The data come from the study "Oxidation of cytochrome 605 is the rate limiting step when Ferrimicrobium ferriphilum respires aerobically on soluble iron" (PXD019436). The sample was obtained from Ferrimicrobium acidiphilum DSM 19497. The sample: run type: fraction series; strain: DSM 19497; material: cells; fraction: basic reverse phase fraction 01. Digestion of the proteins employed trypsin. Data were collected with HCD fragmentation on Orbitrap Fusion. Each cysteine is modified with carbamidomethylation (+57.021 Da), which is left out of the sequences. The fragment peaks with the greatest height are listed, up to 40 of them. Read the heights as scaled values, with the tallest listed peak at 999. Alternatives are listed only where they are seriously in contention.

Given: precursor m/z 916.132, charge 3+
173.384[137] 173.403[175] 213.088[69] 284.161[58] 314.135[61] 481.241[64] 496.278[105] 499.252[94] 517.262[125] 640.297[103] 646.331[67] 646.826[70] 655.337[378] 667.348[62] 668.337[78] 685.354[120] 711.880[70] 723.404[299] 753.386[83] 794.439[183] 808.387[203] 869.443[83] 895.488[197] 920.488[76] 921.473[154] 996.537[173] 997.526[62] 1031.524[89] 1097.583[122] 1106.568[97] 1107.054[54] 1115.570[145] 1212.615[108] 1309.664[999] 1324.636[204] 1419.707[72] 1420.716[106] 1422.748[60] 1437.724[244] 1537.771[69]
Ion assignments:
496.278  y_4
723.404  y_7
794.439  y_8
895.488  y_9
996.537  y_10
1097.583  y_11
1212.615  y_12
1309.664  y_13
655.337  y_13^2
1422.748  y_14
711.880  y_14^2
1537.771  y_15
1031.524  y_21^2
1115.570  y_23^2
517.262  b_5
685.354  b_7
869.443  b_9
1324.636  b_14
1437.724  b_15
646.331  y_13-18^2
646.826  y_13-17^2
1106.568  y_23-18^2
1107.054  y_23-17^2
284.161  b_3-18
499.252  b_5-18
667.348  b_7-18
1419.707  b_15-18
213.088  int. PD
314.135  int. PDT
1420.716  b_15-18 13C
Peptide: TSLSQPAPSPTAAN(+0.98)LPDTTTAGAVSVYK (0.85) / anything else (0.15)
Mods: deamidation on N14; Elemental formula: C119H192N30O44; Monoisotopic mass: 2745.3709 Da; Explained intensity: 80%; Bonds covered: 13 of 27; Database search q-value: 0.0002; Precursor neutral mass: 2745.374 Da